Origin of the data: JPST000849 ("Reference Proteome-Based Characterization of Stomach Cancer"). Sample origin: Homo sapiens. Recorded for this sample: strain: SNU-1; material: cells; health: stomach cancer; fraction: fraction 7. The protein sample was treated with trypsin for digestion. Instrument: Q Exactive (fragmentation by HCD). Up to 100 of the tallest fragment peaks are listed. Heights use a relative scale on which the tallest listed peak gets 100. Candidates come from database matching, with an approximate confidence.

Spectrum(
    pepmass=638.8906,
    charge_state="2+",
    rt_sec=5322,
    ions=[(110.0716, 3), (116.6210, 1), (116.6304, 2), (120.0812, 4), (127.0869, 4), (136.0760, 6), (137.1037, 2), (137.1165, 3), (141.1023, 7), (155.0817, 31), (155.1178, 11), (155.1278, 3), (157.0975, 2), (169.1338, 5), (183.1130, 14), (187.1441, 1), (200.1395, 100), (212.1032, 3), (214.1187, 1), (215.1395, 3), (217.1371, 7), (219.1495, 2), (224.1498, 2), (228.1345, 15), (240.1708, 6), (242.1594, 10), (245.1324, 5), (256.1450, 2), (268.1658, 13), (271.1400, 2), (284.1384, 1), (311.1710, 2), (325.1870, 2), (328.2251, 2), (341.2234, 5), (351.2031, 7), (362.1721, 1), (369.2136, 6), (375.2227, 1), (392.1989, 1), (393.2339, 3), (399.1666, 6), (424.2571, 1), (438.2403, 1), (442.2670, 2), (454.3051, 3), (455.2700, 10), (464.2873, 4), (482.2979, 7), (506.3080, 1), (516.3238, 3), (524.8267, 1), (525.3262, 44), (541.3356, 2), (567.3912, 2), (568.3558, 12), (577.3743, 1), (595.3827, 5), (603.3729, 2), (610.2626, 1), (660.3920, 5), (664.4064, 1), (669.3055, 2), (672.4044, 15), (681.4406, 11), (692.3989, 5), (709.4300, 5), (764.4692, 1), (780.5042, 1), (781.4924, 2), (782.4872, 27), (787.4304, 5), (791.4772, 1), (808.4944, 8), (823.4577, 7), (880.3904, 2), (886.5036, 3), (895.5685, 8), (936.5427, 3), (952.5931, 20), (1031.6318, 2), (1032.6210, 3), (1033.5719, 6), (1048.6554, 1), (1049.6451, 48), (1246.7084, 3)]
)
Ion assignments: y1 +K[Label:13C(6)15N(2)] 155.1278 | y2 +S 242.1594 | y3 +V 341.2234 | y4 +N 455.2700 | y5 +L 568.3558 | y6 +L 681.4406 | y7 +T 782.4872 | y8 +I 895.5685 | y9 +G 952.5931 | y10 +P 1049.6451 | y10^2 525.3262 | b2 +NI 228.1345 | b3 +P 325.1870 | b7 709.4300 | b9 +LN 936.5427 | y1-18 137.1165 | y2-18 224.1498 | y4-17 438.2403 | y6-17 664.4064 | y7-18 764.4692 | y10-18 1031.6318 | y10-17 1032.6210 | y10-18^2 516.3238 | b7-17 692.3989 | a2 200.1395 | internal PG-28 127.0869 | internal PG 155.0817 | internal IT-28 187.1441 | internal NV 214.1187 | internal IT 215.1395 | internal IPG 268.1658 | internal ITL 328.2251 | internal PGIT 369.2136 | internal TLLN 442.2670 | internal PGITL 482.2979 | internal PGITLL 595.3827
Proposed peptide: NIPGITLLNVSK[Label:13C(6)15N(2)] (firm)
Mods: a heavy SILAC label on K12
Calculated monoisotopic mass: 1275.7642 Da
Error: +1.9 ppm
Intensity explained: 69%
Cleavages seen: 10 of 11
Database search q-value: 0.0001
Protein's organism: Homo sapiens
Observed mass: 1275.767 Da
Order not fixed by the main ion series: N1-I2